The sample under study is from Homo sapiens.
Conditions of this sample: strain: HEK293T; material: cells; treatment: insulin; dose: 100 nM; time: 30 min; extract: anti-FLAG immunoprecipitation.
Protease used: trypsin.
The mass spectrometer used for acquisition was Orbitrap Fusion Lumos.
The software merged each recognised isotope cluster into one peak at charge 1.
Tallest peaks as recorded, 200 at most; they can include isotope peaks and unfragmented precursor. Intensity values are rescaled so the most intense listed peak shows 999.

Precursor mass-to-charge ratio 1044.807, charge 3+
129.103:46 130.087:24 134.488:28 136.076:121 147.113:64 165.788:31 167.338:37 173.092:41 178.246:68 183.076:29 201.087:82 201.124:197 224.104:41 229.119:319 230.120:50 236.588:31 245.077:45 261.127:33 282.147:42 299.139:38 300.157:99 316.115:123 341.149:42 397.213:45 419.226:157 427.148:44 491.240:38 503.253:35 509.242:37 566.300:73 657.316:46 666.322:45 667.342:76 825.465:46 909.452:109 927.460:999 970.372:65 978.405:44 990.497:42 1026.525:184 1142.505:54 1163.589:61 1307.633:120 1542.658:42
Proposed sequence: VEAEDVGVYYC[+125.0477]M[+15.9949]QQREYPYTFGGGTK with an M+1 precursor
Est. probability: 0.85
Other candidates: n/a
Peak identities:
- y(1)-H2O, 129.103
- y(1)-NH3, 130.087
- imm Y, 136.076
- y(1), 147.113
- y(4)-NH3^2, 173.092
- internal EA-H2O, 183.076
- internal EA, 201.087
- a(2), 201.124
- b(2), 229.119
- b(2) iso1, 230.120
- internal ED, 245.077
- internal YP, 261.127
- b(3)-H2O, 282.147
- b(3), 300.157
- internal AED, 316.115
- y(5), 419.226
- internal PYTF, 509.242
- y(6), 566.300
- y(7), 667.342
- y(9)-H2O, 909.452
- y(9), 927.460